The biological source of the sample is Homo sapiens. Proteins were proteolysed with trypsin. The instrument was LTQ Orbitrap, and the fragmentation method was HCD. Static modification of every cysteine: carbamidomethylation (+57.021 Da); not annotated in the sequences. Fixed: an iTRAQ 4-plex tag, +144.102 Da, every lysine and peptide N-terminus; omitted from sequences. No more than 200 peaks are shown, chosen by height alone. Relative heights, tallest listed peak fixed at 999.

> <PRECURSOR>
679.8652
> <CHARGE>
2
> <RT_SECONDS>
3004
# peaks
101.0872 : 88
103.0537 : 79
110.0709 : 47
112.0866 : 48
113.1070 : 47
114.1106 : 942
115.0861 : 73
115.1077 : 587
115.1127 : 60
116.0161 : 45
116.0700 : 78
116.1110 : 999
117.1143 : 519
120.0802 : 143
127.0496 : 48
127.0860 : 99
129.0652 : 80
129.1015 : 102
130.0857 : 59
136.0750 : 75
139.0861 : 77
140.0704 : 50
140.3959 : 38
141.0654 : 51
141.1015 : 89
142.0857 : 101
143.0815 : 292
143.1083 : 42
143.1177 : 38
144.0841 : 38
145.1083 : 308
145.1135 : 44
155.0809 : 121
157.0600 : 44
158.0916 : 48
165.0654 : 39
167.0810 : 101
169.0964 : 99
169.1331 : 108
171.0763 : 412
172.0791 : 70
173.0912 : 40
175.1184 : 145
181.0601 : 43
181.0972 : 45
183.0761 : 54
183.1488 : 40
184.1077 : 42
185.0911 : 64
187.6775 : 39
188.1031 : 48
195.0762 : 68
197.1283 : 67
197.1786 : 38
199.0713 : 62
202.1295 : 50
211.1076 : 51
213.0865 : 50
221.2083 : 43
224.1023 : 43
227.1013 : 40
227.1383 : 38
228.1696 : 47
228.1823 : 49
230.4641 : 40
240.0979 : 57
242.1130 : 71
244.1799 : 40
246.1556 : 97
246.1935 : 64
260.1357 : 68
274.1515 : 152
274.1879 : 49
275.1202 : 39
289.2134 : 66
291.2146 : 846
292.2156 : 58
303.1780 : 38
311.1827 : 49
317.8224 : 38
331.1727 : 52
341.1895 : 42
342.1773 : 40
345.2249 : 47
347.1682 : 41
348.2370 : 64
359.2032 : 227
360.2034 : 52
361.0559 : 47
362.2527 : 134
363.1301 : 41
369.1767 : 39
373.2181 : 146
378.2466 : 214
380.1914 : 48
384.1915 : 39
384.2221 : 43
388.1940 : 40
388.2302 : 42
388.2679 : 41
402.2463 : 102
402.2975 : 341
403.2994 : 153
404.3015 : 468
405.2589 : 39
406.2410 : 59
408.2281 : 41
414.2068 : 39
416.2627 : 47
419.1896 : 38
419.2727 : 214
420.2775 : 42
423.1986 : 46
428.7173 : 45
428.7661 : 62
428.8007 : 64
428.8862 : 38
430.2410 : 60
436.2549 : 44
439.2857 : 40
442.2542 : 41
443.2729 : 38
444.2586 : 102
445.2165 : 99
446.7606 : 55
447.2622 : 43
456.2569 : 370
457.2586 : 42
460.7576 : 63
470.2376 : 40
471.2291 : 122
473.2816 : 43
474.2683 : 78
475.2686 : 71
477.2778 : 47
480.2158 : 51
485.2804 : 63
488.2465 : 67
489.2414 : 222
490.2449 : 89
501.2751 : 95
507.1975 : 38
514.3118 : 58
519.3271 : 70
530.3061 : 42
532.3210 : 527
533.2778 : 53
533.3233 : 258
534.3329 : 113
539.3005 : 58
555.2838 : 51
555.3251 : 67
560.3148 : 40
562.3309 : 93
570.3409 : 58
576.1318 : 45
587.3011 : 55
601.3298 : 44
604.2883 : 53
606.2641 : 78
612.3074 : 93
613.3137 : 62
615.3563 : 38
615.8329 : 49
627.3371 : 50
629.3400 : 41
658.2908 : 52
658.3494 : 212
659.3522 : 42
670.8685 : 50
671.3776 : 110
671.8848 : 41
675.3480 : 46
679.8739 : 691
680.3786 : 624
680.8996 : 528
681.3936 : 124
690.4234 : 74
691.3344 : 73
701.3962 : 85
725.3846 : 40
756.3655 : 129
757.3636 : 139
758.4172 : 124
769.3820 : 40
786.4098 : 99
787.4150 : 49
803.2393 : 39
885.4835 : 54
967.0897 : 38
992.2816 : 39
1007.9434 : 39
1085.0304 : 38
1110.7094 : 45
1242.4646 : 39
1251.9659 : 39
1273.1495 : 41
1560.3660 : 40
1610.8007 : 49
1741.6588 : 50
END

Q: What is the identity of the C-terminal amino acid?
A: R = arginine.

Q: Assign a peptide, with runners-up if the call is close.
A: EVTVQGLEPSR
Confidence: 90%

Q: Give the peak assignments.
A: y1 175.1184, y3 359.2032, y4 488.2465, y5 601.3298, y6 658.3494, y7 786.4098, y8 885.4835, b1 274.1515, b2 373.2181, b3 474.2683, b5 701.3962, b6 758.4172, y1-NH3 158.0916, y3-H2O 341.1895, y3-NH3 342.1773, y4-H2O 470.2376, y7-NH3 769.3820, b3-H2O 456.2569, b4-H2O 555.3251, a1 246.1556, a2 345.2249, parent-H2O 2+ 670.8685, parent 2+ 679.8739, imm R-NH3 112.0866, tag ion 145.1083, reporter ion 114.1106, reporter ion 115.1077, reporter ion 115.1127, reporter ion 116.1110, reporter ion 117.1143, y3 isotope 360.2034, b3-H2O isotope 457.2586, y6 isotope 659.3522, parent 2+ isotope 680.3786, y7 isotope 787.4150

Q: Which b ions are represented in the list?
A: b1, b2, b3, b5 and b6.

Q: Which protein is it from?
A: Tenascin-X (TNXB, P22105), residues 3407 to 3417.

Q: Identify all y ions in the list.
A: y1, y3, y4, y5, y6, y7 and y8.

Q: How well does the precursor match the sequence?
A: Using the theoretical m/z of 679.8734, one obtains an error of -12.1 ppm.